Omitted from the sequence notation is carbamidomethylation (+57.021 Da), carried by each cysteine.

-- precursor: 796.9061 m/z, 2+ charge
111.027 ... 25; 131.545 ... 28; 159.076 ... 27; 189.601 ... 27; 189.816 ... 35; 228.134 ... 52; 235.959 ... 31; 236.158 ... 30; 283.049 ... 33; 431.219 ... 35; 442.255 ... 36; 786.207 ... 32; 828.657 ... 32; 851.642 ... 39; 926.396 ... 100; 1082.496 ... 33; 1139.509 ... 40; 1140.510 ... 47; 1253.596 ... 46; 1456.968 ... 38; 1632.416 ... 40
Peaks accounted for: 228.134 b3 | 926.396 y8 | 1082.496 y10 | 1139.509 y11 | 1140.510 y11 isotope
Candidate sequences:
1. GGLIIGGVPEDSEHGR, 90%
Modifications: none
Molecular formula: C67H109N21O24
Theoretical neutral mass: 1591.7954 Da
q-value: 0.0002
From protein: Hydroxy-delta-5-steroid dehydrogenase, 3 beta- and steroid delta-isomerase (HSD3B7, A0A671Y9V7)
Residues: 211-226
Stretches of unproven order: G1-L3, G7-V8, P9-R16

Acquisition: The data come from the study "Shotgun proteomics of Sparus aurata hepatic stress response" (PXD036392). Organism: Sparus aurata. Conditions of this sample: material: liver; trial: overcrowding; time: 54 days. Protease for the digest: trypsin. For these measurements the instrument was Q Exactive.